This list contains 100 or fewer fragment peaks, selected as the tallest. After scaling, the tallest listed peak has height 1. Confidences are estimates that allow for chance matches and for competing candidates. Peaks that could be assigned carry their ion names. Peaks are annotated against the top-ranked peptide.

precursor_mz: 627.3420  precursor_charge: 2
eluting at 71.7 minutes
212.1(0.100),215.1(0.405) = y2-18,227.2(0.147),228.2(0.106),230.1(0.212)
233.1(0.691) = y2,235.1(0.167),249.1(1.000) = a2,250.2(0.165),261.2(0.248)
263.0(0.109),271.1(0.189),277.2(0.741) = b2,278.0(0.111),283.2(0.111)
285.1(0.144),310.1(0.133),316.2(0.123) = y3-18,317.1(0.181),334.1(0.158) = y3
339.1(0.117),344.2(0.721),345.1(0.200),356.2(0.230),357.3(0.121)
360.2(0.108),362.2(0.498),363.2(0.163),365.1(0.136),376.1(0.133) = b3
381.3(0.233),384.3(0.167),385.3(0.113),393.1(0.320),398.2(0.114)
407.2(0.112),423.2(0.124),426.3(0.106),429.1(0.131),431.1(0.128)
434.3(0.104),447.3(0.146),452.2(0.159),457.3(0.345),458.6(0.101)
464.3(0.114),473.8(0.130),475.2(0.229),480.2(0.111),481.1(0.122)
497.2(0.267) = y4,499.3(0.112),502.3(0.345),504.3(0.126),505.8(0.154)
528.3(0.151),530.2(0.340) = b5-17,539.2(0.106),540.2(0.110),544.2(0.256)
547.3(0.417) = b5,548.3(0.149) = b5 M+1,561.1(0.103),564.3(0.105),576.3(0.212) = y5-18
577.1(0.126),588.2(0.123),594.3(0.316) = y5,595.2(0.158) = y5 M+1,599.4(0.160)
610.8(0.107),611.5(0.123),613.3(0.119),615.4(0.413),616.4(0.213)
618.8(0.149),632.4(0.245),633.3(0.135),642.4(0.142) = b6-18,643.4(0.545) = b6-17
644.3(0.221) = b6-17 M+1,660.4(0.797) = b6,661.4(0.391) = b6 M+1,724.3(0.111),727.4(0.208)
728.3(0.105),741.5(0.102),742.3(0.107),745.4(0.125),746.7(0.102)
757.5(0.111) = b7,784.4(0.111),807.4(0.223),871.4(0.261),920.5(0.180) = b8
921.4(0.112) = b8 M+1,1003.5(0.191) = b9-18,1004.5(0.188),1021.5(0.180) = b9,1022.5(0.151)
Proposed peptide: LYVGNLPYTIT, almost certain, 99%
PTMs: none
Formula: C60H92N12O17
Monoisotopic mass: 1252.6703 Da
Precursor mass error: -0.7 ppm
Intensity explained: 38%
Backbone bonds with an ion: 7 of 10
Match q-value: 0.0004
Measured neutral mass: 1252.669 Da
Termini: one end was not made by the enzyme

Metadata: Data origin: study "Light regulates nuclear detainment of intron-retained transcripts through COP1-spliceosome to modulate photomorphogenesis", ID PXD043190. Organism: Arabidopsis thaliana. Conditions of this sample: genotype: DCS6 overexpression (YFP tag); treatment: immunoprecipitation bait DCS6 (YFP tag). Protease for the digest: trypsin. Acquisition details: instrument Orbitrap Fusion, fragmentation HCD. Fragment tolerance: 0.5 m/z.